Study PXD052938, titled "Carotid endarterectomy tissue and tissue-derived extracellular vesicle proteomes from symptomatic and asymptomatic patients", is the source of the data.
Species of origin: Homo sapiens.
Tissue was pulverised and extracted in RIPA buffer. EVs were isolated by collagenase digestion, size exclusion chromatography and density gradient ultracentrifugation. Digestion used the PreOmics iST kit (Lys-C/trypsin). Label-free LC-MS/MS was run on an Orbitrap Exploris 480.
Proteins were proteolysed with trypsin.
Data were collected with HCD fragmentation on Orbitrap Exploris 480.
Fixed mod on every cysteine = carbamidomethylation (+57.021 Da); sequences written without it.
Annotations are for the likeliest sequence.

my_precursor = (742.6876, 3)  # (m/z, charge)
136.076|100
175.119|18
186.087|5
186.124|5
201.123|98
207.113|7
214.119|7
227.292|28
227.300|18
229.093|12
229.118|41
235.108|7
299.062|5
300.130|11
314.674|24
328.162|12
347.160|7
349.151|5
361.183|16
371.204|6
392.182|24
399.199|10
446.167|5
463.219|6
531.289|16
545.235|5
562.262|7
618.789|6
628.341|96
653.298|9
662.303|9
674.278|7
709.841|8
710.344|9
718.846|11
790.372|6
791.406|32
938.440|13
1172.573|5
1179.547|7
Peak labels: {"136.076": "Y immonium", "175.119": "y(1)", "186.087": "internal-AN", "186.124": "internal-NV-CO", "201.123": "a(2)", "207.113": "internal-YA-CO", "214.119": "internal-NV", "229.093": "internal-NN", "229.118": "b(2)", "235.108": "internal-YA", "300.130": "internal-ANN", "314.674": "y(6)²⁺", "328.162": "internal-NNV", "349.151": "internal-YAN", "361.183": "y(3)", "392.182": "b(3)", "399.199": "internal-ANNV", "463.219": "b(4)", "531.289": "y(5)", "618.789": "y(12)²⁺", "628.341": "y(6)", "653.298": "y(13)-H2O²⁺", "662.303": "y(13)²⁺", "674.278": "b(6)-NH3", "709.841": "y(14)-H2O²⁺", "710.344": "y(14)-H2O²⁺ 13C", "718.846": "y(14)²⁺", "790.372": "b(7)", "791.406": "y(7)", "938.440": "y(8)", "1172.573": "y(12)-CH4SO", "1179.547": "y(11)"}
Peptide call: DLYANNVLSGGT[-18.0106]TM[+15.9949]YPGIADR
Estimated confidence: possible
Runners-up: DLYANNVLSGGTT[-18.0106]M[+15.9949]YPGIADR - possible
Too few site-determining ions to place the modification firmly.
Precursor neutral mass: 2225.041 Da